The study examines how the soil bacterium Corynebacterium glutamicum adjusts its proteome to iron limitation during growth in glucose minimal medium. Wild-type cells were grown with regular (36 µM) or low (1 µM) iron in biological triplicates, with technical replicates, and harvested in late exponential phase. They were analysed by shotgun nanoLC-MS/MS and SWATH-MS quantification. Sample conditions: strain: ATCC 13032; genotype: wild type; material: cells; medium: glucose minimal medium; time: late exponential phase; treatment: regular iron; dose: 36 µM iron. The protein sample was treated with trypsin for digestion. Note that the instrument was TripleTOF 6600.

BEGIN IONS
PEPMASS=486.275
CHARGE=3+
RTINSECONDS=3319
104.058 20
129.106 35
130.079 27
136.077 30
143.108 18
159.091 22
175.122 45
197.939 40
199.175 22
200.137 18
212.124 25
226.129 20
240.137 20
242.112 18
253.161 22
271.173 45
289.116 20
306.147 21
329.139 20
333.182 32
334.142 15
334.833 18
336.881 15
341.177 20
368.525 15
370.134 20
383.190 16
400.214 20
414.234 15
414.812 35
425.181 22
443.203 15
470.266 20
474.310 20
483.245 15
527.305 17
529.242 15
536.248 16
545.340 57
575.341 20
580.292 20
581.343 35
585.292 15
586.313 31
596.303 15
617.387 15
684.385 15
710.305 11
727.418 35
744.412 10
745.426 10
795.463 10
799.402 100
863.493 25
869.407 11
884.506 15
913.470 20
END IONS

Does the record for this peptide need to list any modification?
None.

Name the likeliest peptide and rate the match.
{"LRAEDVDIIVGTR": 0.99}

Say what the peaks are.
[(799.402, "b7"), (545.340, "y5"), (175.122, "y1"), (333.182, "y3"), (253.161, "b2-NH3"), (470.266, "b4"), (585.292, "b5")]